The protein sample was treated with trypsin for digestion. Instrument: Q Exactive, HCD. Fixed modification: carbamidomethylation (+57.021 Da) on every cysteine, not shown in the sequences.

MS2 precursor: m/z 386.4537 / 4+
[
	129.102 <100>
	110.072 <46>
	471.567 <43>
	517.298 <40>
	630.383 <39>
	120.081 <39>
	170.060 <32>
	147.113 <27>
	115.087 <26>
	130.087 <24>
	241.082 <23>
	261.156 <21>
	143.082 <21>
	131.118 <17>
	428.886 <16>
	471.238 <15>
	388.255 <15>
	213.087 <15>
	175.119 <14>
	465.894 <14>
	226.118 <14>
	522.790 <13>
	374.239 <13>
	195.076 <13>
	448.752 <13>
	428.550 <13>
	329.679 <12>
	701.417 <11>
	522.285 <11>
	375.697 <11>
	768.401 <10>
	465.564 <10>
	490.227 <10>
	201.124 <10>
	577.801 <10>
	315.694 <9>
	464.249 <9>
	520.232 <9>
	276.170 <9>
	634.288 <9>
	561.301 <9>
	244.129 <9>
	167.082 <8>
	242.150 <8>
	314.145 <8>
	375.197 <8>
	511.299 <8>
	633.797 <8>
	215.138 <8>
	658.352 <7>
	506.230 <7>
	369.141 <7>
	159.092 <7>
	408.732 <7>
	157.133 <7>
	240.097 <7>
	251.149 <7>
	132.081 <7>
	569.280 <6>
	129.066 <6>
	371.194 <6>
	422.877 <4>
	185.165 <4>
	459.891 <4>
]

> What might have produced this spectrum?
LQEEFKEQHLNK (99%)

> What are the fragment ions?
{"110.072": "immonium H", "120.081": "immonium F", "129.102": "y1-H2O", "130.087": "y1-NH3", "147.113": "y1", "242.150": "b2", "244.129": "y2-NH3", "261.156": "y2", "371.194": "b3", "374.239": "y3", "375.697": "y6-H2O++", "448.752": "y7++", "511.299": "y4", "522.285": "y8++", "522.790": "y8++ isotope", "577.801": "y9-H2O++", "768.401": "y6"}

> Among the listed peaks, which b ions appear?
b2 and b3.